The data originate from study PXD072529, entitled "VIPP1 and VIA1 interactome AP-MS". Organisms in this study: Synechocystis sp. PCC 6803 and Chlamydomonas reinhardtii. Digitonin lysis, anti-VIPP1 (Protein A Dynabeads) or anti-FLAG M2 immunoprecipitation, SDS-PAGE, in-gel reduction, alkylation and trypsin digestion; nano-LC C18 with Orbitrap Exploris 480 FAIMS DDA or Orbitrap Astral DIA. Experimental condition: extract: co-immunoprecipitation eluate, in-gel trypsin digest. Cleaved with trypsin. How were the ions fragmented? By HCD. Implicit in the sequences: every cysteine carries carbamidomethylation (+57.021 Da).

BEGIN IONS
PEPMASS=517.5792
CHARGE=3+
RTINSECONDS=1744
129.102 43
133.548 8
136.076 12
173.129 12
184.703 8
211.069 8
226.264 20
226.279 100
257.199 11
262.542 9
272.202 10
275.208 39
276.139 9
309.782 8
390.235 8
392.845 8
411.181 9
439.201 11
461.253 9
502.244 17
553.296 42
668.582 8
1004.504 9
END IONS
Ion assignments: 129.10 is y1-H2O, 136.08 is imm(Y), 257.20 is y2-H2O, 275.21 is y2, 276.14 is b2, 390.24 is y3, 439.20 is b3, 553.30 is y4
Putative peptide: M[Oxidation]KYPM[Oxidation]DSIYDKK
Reliability: 90%
Mods: oxidation on M1 and oxidation on M5; Molecular formula: C68H107N15O22S2; Calculated mass: 1549.7157 Da; Precursor mass error: +0.1 ppm; Matched intensity: 42%; Backbone bonds with an ion: 5 of 11; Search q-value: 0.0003